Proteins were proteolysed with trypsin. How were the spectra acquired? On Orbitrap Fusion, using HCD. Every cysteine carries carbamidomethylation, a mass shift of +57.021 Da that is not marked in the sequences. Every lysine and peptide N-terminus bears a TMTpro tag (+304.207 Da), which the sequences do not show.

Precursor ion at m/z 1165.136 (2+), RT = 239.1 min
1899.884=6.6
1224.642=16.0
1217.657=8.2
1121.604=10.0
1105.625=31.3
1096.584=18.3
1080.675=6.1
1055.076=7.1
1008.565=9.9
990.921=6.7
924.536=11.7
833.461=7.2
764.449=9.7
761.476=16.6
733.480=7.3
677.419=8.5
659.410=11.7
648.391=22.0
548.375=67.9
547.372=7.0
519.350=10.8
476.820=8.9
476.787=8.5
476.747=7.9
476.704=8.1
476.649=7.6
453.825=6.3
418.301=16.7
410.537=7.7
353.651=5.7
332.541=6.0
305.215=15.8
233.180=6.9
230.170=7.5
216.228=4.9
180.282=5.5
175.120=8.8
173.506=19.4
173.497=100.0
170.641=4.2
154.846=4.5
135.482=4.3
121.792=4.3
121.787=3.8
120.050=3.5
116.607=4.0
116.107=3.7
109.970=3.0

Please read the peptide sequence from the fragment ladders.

Precursor m/z 1165.136 at 2+ works out to 2328.257 Da neutral mass.

Stepping through the y ions from the C-terminus, beginning from water plus a proton (19.018):
y2 548.375: +529.357 = a gap that fits K(+304.21) + P (order open)
y3 677.419: +129.044 = E
y4 764.449: +87.030 = S
y6 1008.565: +244.116 = a gap that fits F + P, or L/I + M (order open)
y7 1105.625: +97.060 = P
What is left from the last y ion to MH+: 1223.64 = residues not identified by this step

b series, reading in from the N-terminus, initial value a proton (1.007):
b1 418.301: +417.294 = L/I with the terminal +304.21
b2 519.350: +101.049 = T
b3 648.391: +129.041 = E
b4 761.476: +113.085 = L/I
b5 924.536: +163.060 = Y
b7 1096.584: +172.048 = a gap that fits D + G (order open)
b8 1224.642: +128.058 = Q

Partial sequence: LTELY[gap 172.048]QP[gap 244.116]SE[gap 529.357]. Any L could be I.

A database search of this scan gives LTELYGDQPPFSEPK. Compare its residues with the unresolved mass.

GD weighs 172.048, for the gap of 172.048.
PF weighs 244.121, for the gap of 244.116.
PK(tmtpro) weighs 529.355, for the gap of 529.357.
Its calculated mass is 2328.250 Da, and the precursor gives 2328.257.

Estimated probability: 99%
Ion assignments: 548.375 y2+ | 677.419 y3+ | 764.449 y4+ | 1008.565 y6+ | 1105.625 y7+ | 418.301 b1+ | 519.350 b2+ | 648.391 b3+ | 761.476 b4+ | 924.536 b5+ | 1096.584 b7+ | 1224.642 b8+ | 659.410 y3-H2O+ | 733.480 a4+ | 305.215 cleaved tag